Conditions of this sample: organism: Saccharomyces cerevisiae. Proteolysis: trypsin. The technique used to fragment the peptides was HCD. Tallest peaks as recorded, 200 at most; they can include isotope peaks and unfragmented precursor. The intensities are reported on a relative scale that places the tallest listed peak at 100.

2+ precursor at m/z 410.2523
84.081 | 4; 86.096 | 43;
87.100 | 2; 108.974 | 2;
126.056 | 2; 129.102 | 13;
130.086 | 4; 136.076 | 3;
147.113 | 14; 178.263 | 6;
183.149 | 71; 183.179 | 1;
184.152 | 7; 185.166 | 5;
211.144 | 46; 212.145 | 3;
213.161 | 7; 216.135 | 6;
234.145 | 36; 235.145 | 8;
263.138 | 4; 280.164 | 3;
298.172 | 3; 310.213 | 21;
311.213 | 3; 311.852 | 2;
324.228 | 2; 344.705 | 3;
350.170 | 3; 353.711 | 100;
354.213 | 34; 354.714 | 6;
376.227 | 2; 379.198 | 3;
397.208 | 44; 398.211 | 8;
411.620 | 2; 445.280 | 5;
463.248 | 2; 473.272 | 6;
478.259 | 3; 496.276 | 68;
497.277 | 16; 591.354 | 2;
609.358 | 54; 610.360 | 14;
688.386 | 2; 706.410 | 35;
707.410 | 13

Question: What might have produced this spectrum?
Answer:
  LPIVYSK (prob. 0.99)

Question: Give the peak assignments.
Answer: 147.113 = y1; 234.145 = y2; 397.208 = y3; 496.276 = y4; 609.358 = y5; 706.410 = y6; 353.711 = y6^2+; 211.144 = b2; 324.228 = b3; 129.102 = y1-H2O; 130.086 = y1-NH3; 216.135 = y2-H2O; 379.198 = y3-H2O; 591.354 = y5-H2O; 344.705 = y6-H2O^2+; 183.149 = a2; 185.166 = int. IV-CO; 213.161 = int. IV; 235.145 = int. VY-CO; 263.138 = int. VY; 310.213 = int. PIV; 350.170 = int. VYS; 84.081 = imm(K-NH3); 86.096 = imm(L/I); 136.076 = imm(Y); 87.100 = imm(L/I) M+1; 184.152 = a2 M+1; 212.145 = b2 M+1; 354.213 = y6^2+ M+1; 354.714 = y6^2+ M+2; 398.211 = y3 M+1; 497.277 = y4 M+1; 610.360 = y5 M+1; 707.410 = y6 M+1